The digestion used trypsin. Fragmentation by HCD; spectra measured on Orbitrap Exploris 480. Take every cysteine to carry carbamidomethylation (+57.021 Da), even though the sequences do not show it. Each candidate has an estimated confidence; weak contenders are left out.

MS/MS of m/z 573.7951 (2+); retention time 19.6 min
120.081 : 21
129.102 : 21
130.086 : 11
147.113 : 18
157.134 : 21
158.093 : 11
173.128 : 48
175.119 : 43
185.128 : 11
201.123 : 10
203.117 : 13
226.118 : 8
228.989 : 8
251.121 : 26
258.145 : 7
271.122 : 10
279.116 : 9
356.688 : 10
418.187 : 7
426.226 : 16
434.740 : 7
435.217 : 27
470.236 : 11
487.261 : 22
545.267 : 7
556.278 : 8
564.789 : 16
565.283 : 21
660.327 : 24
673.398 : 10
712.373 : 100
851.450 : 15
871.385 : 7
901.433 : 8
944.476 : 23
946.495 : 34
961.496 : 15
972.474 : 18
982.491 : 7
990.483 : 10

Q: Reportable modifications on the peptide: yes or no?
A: No.

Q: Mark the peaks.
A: 175.12 y(1), 487.26 y(5), 712.37 y(7), 356.69 y(7)++, 434.74 y(8)++, 279.12 b(2), 435.22 b(3), 660.33 b(5), 901.43 b(8), 972.47 b(9), 158.09 y(1)-NH3, 470.24 y(5)-NH3, 851.45 y(8)-NH3, 426.23 y(8)-NH3++, 982.49 y(9)-NH3, 418.19 b(3)-NH3, 251.12 a(2), 944.48 a(9), 564.79 precursor-H2O++, 565.28 precursor-NH3++, 226.12 internal PQ, 120.08 immonium F

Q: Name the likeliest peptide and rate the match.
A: FMRPQPGSAR
Chance of being right: 0.99

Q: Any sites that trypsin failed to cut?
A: Zero missed sites.

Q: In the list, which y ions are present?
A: y1, y5, y7 and y8.

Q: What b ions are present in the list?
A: b2, b3, b5, b8 and b9.